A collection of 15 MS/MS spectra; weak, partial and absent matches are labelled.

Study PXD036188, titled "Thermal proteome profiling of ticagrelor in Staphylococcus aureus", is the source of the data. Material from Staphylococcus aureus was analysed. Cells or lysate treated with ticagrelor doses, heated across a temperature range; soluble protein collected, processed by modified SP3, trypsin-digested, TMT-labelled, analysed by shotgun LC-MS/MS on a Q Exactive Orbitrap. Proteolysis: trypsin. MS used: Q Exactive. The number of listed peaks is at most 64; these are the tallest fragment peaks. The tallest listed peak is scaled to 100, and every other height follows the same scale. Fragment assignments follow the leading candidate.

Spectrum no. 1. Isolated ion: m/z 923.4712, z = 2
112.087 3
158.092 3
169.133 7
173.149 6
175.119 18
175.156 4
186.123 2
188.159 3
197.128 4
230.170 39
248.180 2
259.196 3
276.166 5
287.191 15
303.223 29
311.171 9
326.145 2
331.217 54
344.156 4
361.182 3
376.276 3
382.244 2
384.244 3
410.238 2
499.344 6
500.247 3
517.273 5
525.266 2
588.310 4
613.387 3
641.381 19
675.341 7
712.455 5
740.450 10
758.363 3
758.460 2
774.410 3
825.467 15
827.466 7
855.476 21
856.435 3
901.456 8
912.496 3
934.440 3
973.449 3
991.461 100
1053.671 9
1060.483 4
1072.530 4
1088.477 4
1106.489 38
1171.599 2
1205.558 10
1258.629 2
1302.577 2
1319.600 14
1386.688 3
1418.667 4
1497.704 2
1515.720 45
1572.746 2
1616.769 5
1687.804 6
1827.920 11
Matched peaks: 175.12 y1, 361.18 y3, 517.27 y5, 588.31 y6, 675.34 y7, 774.41 y8, 934.44 y9, 991.46 y10, 1106.49 y11, 1205.56 y12, 1319.60 y13, 1418.67 y14, 1515.72 y15, 758.36 y15 2+, 331.22 b1, 641.38 b4, 740.45 b5, 855.48 b6, 912.50 b7, 1072.53 b8, 1171.60 b9, 1258.63 b10, 1386.69 b12, 158.09 y1-NH3, 344.16 y3-NH3, 500.25 y5-NH3, 973.45 y10-H2O, 1088.48 y11-H2O, 1302.58 y13-NH3, 1497.70 y15-H2O, 303.22 a1, 499.34 a3, 613.39 a4, 712.46 a5, 169.13 internal PV-CO, 197.13 internal PV, 311.17 internal PVN, 410.24 internal PVNV, 525.27 internal PVNVN(+0.98), 112.09 imm R-NH3, 230.17 intact tag
Assignment: (+229.16)-TPVNVN(+0.98)GC(+57.02)VSAGVGER, probability 0.99
Mods: a TMT 6/10/11-plex tag on the N-terminus, deamidation on N6 and carbamidomethylation on C8
Precursor mass error: +1.4 ppm

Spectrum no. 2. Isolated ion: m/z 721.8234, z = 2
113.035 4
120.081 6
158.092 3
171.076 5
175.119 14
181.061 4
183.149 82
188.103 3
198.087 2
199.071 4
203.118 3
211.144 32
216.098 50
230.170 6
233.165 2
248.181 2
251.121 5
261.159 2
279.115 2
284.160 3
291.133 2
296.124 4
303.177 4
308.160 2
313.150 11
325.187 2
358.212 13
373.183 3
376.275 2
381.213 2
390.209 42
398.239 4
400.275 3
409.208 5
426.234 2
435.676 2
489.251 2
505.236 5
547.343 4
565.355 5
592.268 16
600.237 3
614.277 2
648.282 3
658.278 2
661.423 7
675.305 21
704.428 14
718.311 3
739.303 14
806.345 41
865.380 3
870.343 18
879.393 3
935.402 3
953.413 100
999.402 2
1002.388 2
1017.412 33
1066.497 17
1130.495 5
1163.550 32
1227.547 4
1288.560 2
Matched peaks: 175.12 y1, 303.18 y3, 390.21 y4, 505.24 y5, 592.27 y6, 739.30 y7, 870.34 y8, 435.68 y8 2+, 1017.41 y9, 1130.50 y10, 1227.55 y11, 614.28 y11 2+, 216.10 b2, 313.15 b3, 426.23 b4, 158.09 y1-NH3, 373.18 y4-NH3, 675.31 y7-CH4SO, 806.35 y8-CH4SO, 953.41 y9-CH4SO, 999.40 y9-H2O, 1066.50 y10-CH4SO, 1163.55 y11-CH4SO, 198.09 b2-H2O, 199.07 b2-NH3, 296.12 b3-NH3, 409.21 b4-NH3, 188.10 a2, 398.24 a4, 325.19 internal NPI, 358.21 internal PIF, 489.25 internal PIFM, 120.08 imm F
Assignment: TNPIFMM(+15.99)SDSGAR, probability 0.98
Mods: oxidation on M7
Precursor mass error: -0.5 ppm

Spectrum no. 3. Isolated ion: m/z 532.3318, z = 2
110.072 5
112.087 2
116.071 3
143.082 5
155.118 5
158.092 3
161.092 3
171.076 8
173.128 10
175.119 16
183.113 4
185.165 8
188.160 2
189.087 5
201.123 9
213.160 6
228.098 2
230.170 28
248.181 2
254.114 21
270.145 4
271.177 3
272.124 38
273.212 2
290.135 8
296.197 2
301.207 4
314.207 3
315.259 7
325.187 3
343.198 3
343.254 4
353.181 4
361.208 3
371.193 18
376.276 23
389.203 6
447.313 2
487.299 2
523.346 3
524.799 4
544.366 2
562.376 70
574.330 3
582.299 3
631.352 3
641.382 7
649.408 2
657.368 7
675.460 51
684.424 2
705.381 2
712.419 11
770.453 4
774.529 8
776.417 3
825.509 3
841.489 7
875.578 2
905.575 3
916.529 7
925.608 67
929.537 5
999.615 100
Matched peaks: 376.28 y1, 562.38 y3, 675.46 y4, 774.53 y5, 875.58 y6, 189.09 b2, 290.14 b3, 389.20 b4, 544.37 y3-H2O, 171.08 b2-H2O, 272.12 b3-H2O, 371.19 b4-H2O, 161.09 a2, 361.21 a4, 296.20 internal TVI-H2O, 314.21 internal TVI, 230.17 intact tag
Assignment: TSTVIVSK(+229.16), probability 0.99
Mods: a TMT 6/10/11-plex tag on K8
Precursor mass error: +0.3 ppm
Source protein: Xanthine phosphoribosyltransferase (xpt, Q99WJ1)
Protein's organism: Staphylococcus aureus

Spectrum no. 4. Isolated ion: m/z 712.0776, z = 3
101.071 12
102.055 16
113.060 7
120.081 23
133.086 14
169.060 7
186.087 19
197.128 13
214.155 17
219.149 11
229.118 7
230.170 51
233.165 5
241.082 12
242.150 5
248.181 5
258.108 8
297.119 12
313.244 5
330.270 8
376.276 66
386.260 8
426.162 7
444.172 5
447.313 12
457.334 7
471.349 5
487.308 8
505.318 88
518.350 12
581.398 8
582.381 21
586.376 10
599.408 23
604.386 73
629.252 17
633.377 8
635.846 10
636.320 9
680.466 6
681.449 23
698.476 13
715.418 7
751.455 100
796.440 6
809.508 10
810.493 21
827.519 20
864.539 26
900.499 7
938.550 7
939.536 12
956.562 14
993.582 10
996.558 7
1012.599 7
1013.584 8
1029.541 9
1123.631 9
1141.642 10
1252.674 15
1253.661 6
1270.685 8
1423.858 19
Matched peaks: 376.28 y1, 505.32 y2, 604.39 y3, 751.46 y4, 864.54 y5, 993.58 y6, 242.15 b2, 599.41 b3, 698.48 b4, 827.52 b5, 956.56 b6, 1013.58 b7, 1141.64 b8, 1270.69 b9, 635.85 b9 2+, 487.31 y2-H2O, 586.38 y3-H2O, 581.40 b3-H2O, 582.38 b3-NH3, 680.47 b4-H2O, 681.45 b4-NH3, 809.51 b5-H2O, 810.49 b5-NH3, 938.55 b6-H2O, 939.54 b6-NH3, 996.56 b7-NH3, 1123.63 b8-H2O, 1252.67 b9-H2O, 1253.66 b9-NH3, 101.07 a1, 214.16 a2, 186.09 internal GQ, 229.12 internal VE, 258.11 internal QE, 444.17 internal EEGQ, 457.33 internal K(+229.16)V, 471.35 internal IK(+229.16), 715.42 internal K(+229.16)VEE, 102.06 imm E, 120.08 imm F, 230.17 intact tag
Assignment: QIK(+229.16)VEEGQEIFVEK(+229.16), probability 0.99
Mods: a TMT 6/10/11-plex tag on K3 and a TMT 6/10/11-plex tag on K14
Precursor mass error: +1.1 ppm
Source protein: Large ribosomal subunit protein bL21 (rplU, Q93EP0)
Protein's organism: Staphylococcus aureus

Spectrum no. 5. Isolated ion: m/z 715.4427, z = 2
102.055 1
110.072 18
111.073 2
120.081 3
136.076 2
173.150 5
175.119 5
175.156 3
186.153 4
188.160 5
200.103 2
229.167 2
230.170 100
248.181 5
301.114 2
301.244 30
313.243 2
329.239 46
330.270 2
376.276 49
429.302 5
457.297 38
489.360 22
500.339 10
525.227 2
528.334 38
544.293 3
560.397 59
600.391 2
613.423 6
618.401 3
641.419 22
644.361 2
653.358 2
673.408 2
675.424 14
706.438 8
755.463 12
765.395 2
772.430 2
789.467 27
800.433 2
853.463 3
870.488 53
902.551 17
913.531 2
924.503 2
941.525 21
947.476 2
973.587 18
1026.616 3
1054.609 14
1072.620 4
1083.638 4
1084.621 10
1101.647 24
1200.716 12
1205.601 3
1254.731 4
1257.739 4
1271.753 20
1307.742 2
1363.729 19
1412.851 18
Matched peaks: 376.28 y1, 489.36 y2, 560.40 y3, 675.42 y4, 789.47 y5, 902.55 y6, 973.59 y7, 1101.65 y8, 329.24 b1, 457.30 b2, 528.33 b3, 641.42 b4, 755.46 b5, 870.49 b6, 941.53 b7, 1054.61 b8, 1083.64 y8-H2O, 1084.62 y8-NH3, 853.46 b6-NH3, 924.50 b7-NH3, 301.24 a1, 429.30 a2, 500.34 a3, 613.42 a4, 913.53 a7, 1026.62 a8, 706.44 prec-H2O 2+, 200.10 internal QA, 301.11 internal NDA, 230.17 intact tag
Assignment: (+229.16)-VQAINDALK(+229.16), probability 0.99
Mods: a TMT 6/10/11-plex tag on the N-terminus and a TMT 6/10/11-plex tag on K9
Precursor mass error: +0.2 ppm
Cleavage: one end was not made by the enzyme

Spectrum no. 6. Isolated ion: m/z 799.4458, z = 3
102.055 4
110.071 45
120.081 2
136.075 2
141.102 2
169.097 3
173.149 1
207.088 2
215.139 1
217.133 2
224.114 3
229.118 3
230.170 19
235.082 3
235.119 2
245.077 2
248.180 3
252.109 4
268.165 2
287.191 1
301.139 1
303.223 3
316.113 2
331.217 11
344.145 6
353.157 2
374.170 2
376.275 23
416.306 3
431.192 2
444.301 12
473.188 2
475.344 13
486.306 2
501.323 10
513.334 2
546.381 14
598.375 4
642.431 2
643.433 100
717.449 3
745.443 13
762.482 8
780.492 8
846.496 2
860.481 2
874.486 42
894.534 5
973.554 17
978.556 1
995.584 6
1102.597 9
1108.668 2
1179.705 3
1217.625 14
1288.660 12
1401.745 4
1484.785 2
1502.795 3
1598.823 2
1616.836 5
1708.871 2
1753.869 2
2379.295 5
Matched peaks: 376.28 y1, 475.34 y2, 546.38 y3, 643.43 y4, 780.49 y5, 894.53 y6, 995.58 y7, 1108.67 y8, 1179.71 y9, 331.22 b1, 444.30 b2, 501.32 b3, 598.38 b4, 745.44 b5, 874.49 b6, 973.55 b7, 1102.60 b8, 1217.63 b9, 1288.66 b10, 1401.75 b11, 1502.80 b12, 1616.84 b13, 978.56 y7-NH3, 1484.79 b12-H2O, 1598.82 b13-H2O, 303.22 a1, 416.31 a2, 717.45 a5, 846.50 a6, 141.10 internal PA-CO, 169.10 internal PA, 215.14 internal LT, 224.11 internal NH-CO, 229.12 internal EV, 235.12 internal HP, 245.08 internal ED, 252.11 internal NH, 268.17 internal IGP, 316.11 internal EDA, 344.15 internal VED, 353.16 internal TNH, 374.17 internal PFE, 431.19 internal GPFE, 473.19 internal EVED, 102.06 imm E, 110.07 imm H, 120.08 imm F, 230.17 intact tag
Assignment: (+229.16)-TIGPFEVEDALTNHPAVK(+229.16), probability 0.99
Mods: a TMT 6/10/11-plex tag on the N-terminus and a TMT 6/10/11-plex tag on K18
Precursor mass error: +0.1 ppm
Cleavage: one end was not made by the enzyme

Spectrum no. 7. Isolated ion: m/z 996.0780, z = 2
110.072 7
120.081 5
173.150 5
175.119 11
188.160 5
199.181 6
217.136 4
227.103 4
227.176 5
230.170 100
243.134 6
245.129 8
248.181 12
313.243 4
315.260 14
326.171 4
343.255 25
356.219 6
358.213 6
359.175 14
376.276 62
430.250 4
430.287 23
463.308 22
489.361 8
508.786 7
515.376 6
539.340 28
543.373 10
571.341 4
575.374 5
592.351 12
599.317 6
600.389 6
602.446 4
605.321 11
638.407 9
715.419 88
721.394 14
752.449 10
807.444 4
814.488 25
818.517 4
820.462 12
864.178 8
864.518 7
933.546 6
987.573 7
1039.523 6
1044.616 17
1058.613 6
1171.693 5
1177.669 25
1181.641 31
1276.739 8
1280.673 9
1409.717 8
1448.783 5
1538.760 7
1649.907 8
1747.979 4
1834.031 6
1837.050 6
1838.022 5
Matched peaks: 376.28 y1, 463.31 y2, 592.35 y3, 721.39 y4, 820.46 y5, 933.55 y6, 1177.67 y8, 1276.74 y9, 1448.78 y11, 343.26 b1, 430.29 b2, 543.37 b3, 600.39 b4, 715.42 b5, 814.49 b6, 1058.61 b8, 1171.69 b9, 315.26 a1, 515.38 a3, 987.57 prec-NH3 2+, 245.13 internal PF, 358.21 internal PFI, 120.08 imm F, 230.17 intact tag
Assignment: (+229.16)-LSIGDVPFIVEESK(+229.16), probability 0.99
Mods: a TMT 6/10/11-plex tag on the N-terminus and a TMT 6/10/11-plex tag on K14
Precursor mass error: +1.1 ppm

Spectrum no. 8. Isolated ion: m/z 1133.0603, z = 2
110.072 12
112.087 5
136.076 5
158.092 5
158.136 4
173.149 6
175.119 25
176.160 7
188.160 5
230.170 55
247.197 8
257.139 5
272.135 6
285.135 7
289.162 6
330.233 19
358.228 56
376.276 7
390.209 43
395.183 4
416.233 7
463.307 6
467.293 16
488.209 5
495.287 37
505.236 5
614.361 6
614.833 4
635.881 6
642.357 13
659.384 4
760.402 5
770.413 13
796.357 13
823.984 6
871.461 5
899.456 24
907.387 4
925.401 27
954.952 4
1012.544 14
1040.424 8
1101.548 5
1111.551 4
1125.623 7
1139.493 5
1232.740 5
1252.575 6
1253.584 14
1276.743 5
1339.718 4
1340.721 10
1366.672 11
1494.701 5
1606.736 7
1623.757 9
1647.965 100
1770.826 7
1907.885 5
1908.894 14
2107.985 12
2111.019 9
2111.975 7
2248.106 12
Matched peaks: 175.12 y1, 289.16 y2, 390.21 y3, 505.24 y4, 796.36 y6, 925.40 y7, 1040.42 y8, 1139.49 y9, 1252.58 y10, 1494.70 y12, 358.23 b1, 495.29 b2, 642.36 b3, 770.41 b4, 899.46 b5, 1012.54 b6, 1125.62 b7, 1339.72 b9, 158.09 y1-NH3, 272.14 y2-NH3, 488.21 y4-NH3, 907.39 y7-H2O, 330.23 a1, 467.29 a2, 614.36 a3, 871.46 a5, 257.14 internal HF-CO, 285.14 internal HF, 110.07 imm H, 112.09 imm R-NH3, 136.08 imm Y, 230.17 intact tag, 1253.58 y10 isotope, 1340.72 b9 isotope
Assignment: (+229.16)-QHFQEILVDEYQDTNR at M+1, probability 0.99
Mods: a TMT 6/10/11-plex tag on the N-terminus
Source protein: ATP-dependent helicase/nuclease subunit A (addA, Q99VC3)
Protein's organism: Staphylococcus aureus

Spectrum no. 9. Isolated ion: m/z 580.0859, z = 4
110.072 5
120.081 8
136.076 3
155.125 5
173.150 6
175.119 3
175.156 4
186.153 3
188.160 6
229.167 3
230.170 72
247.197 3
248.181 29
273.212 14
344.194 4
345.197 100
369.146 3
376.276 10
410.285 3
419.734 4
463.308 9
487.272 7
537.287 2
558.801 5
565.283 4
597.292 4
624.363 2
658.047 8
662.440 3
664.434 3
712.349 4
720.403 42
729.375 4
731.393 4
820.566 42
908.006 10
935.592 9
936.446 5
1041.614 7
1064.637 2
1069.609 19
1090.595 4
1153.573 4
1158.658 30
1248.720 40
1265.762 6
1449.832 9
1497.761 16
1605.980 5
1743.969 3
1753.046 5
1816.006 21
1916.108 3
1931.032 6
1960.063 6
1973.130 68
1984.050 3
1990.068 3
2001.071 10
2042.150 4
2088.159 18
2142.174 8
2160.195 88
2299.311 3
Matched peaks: 376.28 y1, 463.31 y2, 820.57 y3, 935.59 y4, 1064.64 y5, 1248.72 y7, 1605.98 y8, 1753.05 y9, 1916.11 y10, 1973.13 y11, 345.20 b1, 565.28 b3, 712.35 b4, 1069.61 b5, 1497.76 b9, 537.29 a3, 1041.61 a5, 120.08 imm F, 136.08 imm Y, 230.17 intact tag
Assignment: (+229.16)-N(+0.98)GYFK(+229.16)PSEDK(+229.16)SK(+229.16), probability 0.99
Mods: a TMT 6/10/11-plex tag on the N-terminus, deamidation on N1, a TMT 6/10/11-plex tag on K5, a TMT 6/10/11-plex tag on K10 and a TMT 6/10/11-plex tag on K12
Precursor mass error: +0.3 ppm
Source protein: Valine--tRNA ligase (valS, Q931Q1)
Protein's organism: Staphylococcus aureus

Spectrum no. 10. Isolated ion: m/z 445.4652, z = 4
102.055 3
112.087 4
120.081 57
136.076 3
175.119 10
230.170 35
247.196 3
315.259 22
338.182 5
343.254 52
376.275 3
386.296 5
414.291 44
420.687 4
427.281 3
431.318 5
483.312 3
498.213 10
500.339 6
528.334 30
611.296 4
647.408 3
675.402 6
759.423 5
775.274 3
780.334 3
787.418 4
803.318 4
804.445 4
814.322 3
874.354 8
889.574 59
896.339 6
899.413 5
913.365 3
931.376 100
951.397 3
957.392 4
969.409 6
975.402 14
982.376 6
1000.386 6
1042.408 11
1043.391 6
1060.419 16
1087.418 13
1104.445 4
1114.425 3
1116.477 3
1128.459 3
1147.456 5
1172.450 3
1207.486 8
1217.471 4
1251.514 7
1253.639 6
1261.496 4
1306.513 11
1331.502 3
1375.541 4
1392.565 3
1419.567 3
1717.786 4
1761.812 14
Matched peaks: no ion series assigned
Assignment: no confident match

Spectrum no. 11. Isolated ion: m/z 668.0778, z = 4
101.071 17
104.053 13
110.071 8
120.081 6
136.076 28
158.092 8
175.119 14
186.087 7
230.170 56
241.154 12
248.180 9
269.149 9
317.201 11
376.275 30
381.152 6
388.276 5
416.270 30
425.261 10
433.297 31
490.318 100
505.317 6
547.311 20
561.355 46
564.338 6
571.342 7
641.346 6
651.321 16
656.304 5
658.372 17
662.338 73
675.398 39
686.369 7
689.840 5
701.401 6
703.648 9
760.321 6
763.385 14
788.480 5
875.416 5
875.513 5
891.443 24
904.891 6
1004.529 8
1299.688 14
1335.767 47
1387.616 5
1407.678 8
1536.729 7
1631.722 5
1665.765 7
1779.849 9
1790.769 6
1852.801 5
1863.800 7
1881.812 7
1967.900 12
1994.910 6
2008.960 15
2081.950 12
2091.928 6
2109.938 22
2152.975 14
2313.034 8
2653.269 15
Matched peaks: 376.28 y1, 433.30 y2, 490.32 y3, 561.36 y4, 675.40 y5, 788.48 y6, 875.51 y7, 1536.73 y12, 1665.77 y13, 317.20 b1, 416.27 b2, 547.31 b3, 662.34 b4, 763.39 b5, 891.44 b6, 1004.53 b7, 1631.72 b12, 1881.81 b14, 1994.91 b15, 658.37 y5-NH3, 1863.80 b14-H2O, 2091.93 b16-NH3, 388.28 a2, 158.09 internal NA-CO, 186.09 internal NA, 101.07 imm Q, 104.05 imm M, 136.08 imm Y, 230.17 intact tag
Assignment: (+229.16)-SVMDTQLEESMLYSLNAGGK(+229.16) plus a calcium ion in place of two protons (+37.947 Da), site not determined, probability 0.90

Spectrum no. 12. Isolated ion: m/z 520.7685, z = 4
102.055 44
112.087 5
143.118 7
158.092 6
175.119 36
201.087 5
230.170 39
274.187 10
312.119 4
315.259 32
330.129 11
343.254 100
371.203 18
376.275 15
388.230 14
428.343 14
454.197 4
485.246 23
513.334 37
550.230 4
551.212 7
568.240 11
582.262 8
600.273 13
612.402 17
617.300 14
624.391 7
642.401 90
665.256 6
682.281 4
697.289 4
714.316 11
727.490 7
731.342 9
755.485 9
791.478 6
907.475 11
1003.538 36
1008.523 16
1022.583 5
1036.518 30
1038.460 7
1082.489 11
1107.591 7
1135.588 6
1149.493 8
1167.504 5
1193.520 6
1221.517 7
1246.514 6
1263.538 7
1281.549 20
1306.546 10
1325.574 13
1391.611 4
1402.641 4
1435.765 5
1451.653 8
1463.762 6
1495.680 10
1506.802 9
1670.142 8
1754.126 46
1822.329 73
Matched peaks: 175.12 y1, 274.19 y2, 388.23 y3, 617.30 y5, 731.34 y6, 1325.57 y11, 1495.68 y13, 343.25 b1, 642.40 b4, 755.49 b5, 1036.52 b7, 1135.59 b8, 1463.76 b11, 158.09 y1-NH3, 371.20 y3-NH3, 485.25 y4-NH3, 600.27 y5-NH3, 714.32 y6-NH3, 1193.52 y10-H2O, 624.39 b4-H2O, 315.26 a1, 428.34 a2, 727.49 a5, 1008.52 a7, 1107.59 a8, 1435.77 a11, 102.06 imm E, 112.09 imm R-NH3, 230.17 intact tag
Assignment: (+229.16)-IIEGLNEVLTNDNNVR and a calcium ion in place of two protons (+37.947 Da), position not fixed by the fragments, probability 0.90
Source protein: Probable endonuclease 4 (nfo, P63537)
Protein's organism: Staphylococcus aureus

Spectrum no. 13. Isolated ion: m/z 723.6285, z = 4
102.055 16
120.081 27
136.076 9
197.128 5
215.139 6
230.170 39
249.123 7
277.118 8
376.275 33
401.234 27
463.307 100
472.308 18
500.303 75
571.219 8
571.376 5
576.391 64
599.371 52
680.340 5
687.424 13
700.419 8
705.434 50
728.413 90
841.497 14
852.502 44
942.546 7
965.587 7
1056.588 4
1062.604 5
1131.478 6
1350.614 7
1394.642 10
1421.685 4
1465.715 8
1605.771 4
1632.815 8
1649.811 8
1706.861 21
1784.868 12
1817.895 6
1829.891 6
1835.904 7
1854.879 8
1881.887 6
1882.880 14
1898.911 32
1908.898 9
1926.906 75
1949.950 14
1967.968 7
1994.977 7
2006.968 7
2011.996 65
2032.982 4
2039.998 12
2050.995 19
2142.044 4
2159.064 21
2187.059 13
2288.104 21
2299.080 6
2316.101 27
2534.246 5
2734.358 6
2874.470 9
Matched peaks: 376.28 y1, 463.31 y2, 576.39 y3, 705.43 y4, 852.50 y5, 965.59 y6, 1835.90 y14, 1949.95 y15, 2051.00 y16, 401.23 b2, 500.30 b3, 599.37 b4, 728.41 b5, 841.50 b6, 942.55 b7, 1056.59 b8, 1394.64 b11, 1649.81 b14, 1926.91 b16, 2040.00 b17, 2187.06 b18, 2316.10 b19, 687.42 y4-H2O, 1062.60 y7-NH3, 1817.90 y14-H2O, 2032.98 y16-H2O, 1908.90 b16-H2O, 2299.08 b19-NH3, 472.31 a3, 571.38 a4, 700.42 a5, 1898.91 a16, 2012.00 a17, 2159.06 a18, 2288.10 a19, 197.13 internal IT-H2O, 215.14 internal IT, 249.12 internal FE-CO, 277.12 internal FE, 102.06 imm E, 120.08 imm F, 136.08 imm Y, 230.17 intact tag
Assignment: (+229.16)-GNVVEITNEGNVVGYNIFEISK(+229.16) with a calcium ion in place of two protons (+37.947 Da); the site is not settled, probability 0.90

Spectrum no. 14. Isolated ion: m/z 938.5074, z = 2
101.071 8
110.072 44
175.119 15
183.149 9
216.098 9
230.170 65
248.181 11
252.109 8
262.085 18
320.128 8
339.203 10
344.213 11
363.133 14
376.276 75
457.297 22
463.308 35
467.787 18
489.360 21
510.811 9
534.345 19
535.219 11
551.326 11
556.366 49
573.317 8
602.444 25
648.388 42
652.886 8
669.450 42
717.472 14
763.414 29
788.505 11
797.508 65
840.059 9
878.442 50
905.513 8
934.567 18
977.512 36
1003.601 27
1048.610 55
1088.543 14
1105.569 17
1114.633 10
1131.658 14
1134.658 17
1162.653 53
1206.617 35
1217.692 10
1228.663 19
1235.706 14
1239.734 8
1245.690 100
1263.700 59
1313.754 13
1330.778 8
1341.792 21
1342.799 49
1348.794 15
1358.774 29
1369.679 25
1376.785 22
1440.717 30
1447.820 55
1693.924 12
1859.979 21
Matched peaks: 376.28 y1, 489.36 y2, 602.44 y3, 717.47 y4, 788.51 y5, 1003.60 y8, 1131.66 y9, 1341.79 y11, 320.13 b3, 535.22 b5, 1114.63 y9-NH3, 101.07 imm Q, 230.17 intact tag
Assignment: TAM(+15.99)NTPIQGSAADIIK(+229.16), probability 0.90
Mods: oxidation on M3 and a TMT 6/10/11-plex tag on K16
Precursor mass error: +1.5 ppm

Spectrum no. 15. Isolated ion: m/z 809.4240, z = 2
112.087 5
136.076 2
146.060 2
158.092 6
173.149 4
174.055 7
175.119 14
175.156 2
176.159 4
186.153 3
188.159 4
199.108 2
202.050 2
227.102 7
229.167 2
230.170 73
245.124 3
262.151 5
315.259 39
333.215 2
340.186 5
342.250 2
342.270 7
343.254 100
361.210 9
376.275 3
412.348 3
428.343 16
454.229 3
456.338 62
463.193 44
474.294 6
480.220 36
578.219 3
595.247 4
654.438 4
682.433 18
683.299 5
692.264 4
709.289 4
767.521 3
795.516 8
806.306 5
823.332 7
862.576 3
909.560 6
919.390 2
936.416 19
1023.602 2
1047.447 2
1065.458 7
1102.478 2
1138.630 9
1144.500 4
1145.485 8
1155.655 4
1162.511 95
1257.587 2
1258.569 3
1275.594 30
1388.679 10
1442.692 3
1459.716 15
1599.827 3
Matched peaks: 175.12 y1, 262.15 y2, 480.22 y3, 595.25 y4, 709.29 y5, 823.33 y6, 936.42 y7, 1065.46 y8, 1162.51 y9, 1275.59 y10, 343.25 b1, 456.34 b2, 682.43 b4, 795.52 b5, 909.56 b6, 1023.60 b7, 1138.63 b8, 158.09 y1-NH3, 245.12 y2-NH3, 463.19 y3-NH3, 578.22 y4-NH3, 692.26 y5-NH3, 806.31 y6-NH3, 919.39 y7-NH3, 1047.45 y8-H2O, 1144.50 y9-H2O, 1145.49 y9-NH3, 1257.59 y10-H2O, 1258.57 y10-NH3, 315.26 a1, 428.34 a2, 654.44 a4, 767.52 a5, 199.11 internal PE-CO, 227.10 internal PE, 340.19 internal LPE, 454.23 internal PELN, 683.30 internal PELNND, 112.09 imm R-NH3, 230.17 intact tag
Assignment: (+229.16)-LLPELNNDW(+31.99)SR, probability 0.90
Mods: a TMT 6/10/11-plex tag on the N-terminus and dioxidation on W9
Precursor mass error: -1.7 ppm